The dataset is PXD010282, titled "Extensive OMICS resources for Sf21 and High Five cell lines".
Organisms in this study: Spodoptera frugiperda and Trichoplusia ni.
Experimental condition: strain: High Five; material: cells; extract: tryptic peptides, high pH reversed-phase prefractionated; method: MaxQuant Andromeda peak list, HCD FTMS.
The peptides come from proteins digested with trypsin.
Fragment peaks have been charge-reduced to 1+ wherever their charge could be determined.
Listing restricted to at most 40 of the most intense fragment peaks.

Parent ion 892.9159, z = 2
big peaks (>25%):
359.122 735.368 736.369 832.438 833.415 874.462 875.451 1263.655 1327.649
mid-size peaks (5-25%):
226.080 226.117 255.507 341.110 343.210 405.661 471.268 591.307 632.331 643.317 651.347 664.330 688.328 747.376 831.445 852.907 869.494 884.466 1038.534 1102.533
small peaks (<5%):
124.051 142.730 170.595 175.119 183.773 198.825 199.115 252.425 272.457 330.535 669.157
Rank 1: ENDVPQAM(+15.99)LQGDQPAR, probability 99%
Chemical formula: C72H117N23O28S | Precursor error: +0.7 ppm | Order not fixed by the main ion series: E1-D3, P5-Q6, A7-M8, L9-Q10, G11-D12, P14-A15
Assigned peaks: 175.119 = y1, 226.080 = b2-18, 341.110 = b3-18, 343.210 = y3, 359.122 = b3, 471.268 = y4, 632.331 = y12-64^2+, 643.317 = y6, 664.330 = y12^2+, 884.466 = y8, 1038.534 = y10-64, 1102.533 = y10, 1263.655 = y12-64, 1327.649 = y12